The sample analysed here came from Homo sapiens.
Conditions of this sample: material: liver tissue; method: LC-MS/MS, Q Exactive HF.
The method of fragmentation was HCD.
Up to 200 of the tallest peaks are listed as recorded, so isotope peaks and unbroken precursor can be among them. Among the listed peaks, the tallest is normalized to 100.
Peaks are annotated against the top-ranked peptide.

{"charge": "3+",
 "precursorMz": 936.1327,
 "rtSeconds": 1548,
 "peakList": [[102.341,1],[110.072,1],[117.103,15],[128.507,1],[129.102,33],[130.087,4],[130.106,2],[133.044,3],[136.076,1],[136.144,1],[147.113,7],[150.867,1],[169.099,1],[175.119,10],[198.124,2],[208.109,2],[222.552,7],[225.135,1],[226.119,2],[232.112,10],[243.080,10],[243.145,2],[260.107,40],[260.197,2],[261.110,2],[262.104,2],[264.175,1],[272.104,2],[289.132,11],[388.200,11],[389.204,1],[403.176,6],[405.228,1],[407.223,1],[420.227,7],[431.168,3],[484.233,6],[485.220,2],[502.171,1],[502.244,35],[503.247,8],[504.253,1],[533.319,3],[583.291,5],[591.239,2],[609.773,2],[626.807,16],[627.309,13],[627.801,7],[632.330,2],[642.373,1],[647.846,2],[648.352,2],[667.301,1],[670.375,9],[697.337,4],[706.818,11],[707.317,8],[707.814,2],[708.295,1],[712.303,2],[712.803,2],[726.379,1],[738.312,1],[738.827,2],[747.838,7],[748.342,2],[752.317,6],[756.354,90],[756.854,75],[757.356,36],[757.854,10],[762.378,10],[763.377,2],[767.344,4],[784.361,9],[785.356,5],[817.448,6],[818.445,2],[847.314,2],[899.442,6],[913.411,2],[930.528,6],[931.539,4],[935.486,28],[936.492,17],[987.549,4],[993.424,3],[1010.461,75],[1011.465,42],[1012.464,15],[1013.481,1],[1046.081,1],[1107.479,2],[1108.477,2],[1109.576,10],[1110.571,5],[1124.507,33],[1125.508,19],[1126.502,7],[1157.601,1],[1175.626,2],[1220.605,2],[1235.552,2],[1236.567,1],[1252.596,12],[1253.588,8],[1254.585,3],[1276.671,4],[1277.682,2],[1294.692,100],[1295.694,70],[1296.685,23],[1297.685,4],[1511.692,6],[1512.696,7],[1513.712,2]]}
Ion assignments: {"147.11": "y1+", "260.20": "y2+", "420.23": "y3+", "583.29": "y4+", "697.34": "y5+", "784.36": "y6+", "913.41": "y7+", "1010.46": "y8+", "1124.51": "y9+", "1252.60": "y10+", "626.81": "y10++", "706.82": "y11++", "129.10": "y1-H2O+", "130.09": "y1-NH3+", "767.34": "y6-NH3+", "993.42": "y8-NH3+", "1107.48": "y9-NH3+", "264.18": "b3-H2O+", "632.33": "b11-H2O++", "403.18": "internal C(cam)KN", "591.24": "internal PESNY", "133.04": "C(cam) immonium", "136.08": "Y immonium", "130.11": "y1-H2O+ isotope", "627.31": "y10++ isotope", "707.32": "y11++ isotope", "707.81": "y11++ 2nd isotope", "1011.47": "y8+ isotope", "1012.46": "y8+ 2nd isotope", "1108.48": "y9-NH3+ isotope", "1125.51": "y9+ isotope", "1126.50": "y9+ 2nd isotope"}
Best candidate: PLAIPQC(cam)GKC(cam)RIC(cam)KNPESNYC(cam)LK
Est. probability: 90%
Modified residues: carbamidomethylation on C7, carbamidomethylation on C10, carbamidomethylation on C13 and carbamidomethylation on C21
Chemical formula: C118H196N36O35S4
Calculated monoisotopic mass: 2805.3547 Da
Intensity explained: 30%
Bond coverage: 11 of 22
Taxon: Homo sapiens
Residues the ladder does not order: P1-I12